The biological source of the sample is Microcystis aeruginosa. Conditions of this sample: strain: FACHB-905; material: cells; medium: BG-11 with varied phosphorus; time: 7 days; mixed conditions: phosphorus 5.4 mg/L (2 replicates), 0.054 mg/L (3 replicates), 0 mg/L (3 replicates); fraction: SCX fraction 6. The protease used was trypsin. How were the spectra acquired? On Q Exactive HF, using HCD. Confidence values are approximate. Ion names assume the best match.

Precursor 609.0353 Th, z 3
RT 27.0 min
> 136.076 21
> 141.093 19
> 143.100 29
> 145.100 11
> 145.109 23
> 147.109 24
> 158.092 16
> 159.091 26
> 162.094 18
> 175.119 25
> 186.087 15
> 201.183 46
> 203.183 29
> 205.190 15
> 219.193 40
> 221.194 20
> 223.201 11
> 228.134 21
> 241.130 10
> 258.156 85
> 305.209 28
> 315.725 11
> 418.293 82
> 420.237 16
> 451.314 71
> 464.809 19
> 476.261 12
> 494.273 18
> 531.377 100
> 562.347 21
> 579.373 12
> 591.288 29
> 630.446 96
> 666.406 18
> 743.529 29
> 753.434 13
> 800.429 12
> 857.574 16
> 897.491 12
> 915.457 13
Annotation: y1+ +K[iTRAQ8plex] 451.314, y2+ +Q 579.373, y3+ +S 666.406, y4+ +S 753.434, y6+ +GS 897.491, b1+ +[iTRAQ8plex]-I 418.293, b2+ +L 531.377, b3+ +V 630.446, b4+ +L 743.529, b5+ +N 857.574, y2-NH3+ 562.347, internal-NA-CO 158.092, internal-NA 186.087, internal-LN 228.134, whole tag 305.209
Suggested sequence: [iTRAQ8plex]-ILVLNAGSSSQK[iTRAQ8plex] 0.99
Modified residues: an iTRAQ 8-plex tag on the N-terminus and an iTRAQ 8-plex tag on K12
Calculated mass: 1824.0930 Da
Mass error: -4.9 ppm
Bond coverage: 10 of 11
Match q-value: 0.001
Species: Microcystis aeruginosa
Measured neutral mass: 1824.084 Da